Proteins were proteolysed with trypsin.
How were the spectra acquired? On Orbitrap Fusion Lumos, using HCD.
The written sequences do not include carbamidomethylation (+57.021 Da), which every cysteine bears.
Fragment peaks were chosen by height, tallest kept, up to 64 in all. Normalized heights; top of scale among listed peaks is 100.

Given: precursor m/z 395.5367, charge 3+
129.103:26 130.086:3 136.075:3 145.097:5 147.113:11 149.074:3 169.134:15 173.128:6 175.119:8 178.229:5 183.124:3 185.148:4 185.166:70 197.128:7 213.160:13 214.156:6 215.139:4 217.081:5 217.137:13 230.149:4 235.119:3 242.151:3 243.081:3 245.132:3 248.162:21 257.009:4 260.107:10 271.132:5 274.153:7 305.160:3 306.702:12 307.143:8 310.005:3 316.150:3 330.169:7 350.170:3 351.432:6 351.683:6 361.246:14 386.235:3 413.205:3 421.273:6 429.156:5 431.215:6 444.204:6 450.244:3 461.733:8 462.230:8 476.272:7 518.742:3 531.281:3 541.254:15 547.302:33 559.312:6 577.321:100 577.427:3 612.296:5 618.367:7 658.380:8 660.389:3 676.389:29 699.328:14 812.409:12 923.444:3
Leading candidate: IMQLSAPHCK [almost certain]
Molecular formula: C50H85N15O14S2
Mass error: +3.4 ppm
Share of listed intensity explained: 23%
Backbone bonds with an ion: 8 of 9
Measured neutral mass: 1183.588 Da
Assigned peaks:
y_1 147.113
y_2 307.143
y_3 444.204
y_4 541.254
y_4(2+) 271.132
y_5 612.296
y_6 699.328
y_6(2+) 350.170
y_7 812.409
b_2 245.132
y_1-H2O 129.103
y_1-NH3 130.086
y_8-NH3 923.444
y_8-H2O(2+) 461.733
y_8-NH3(2+) 462.230
b_8-NH3(2+) 431.215
a_2 217.137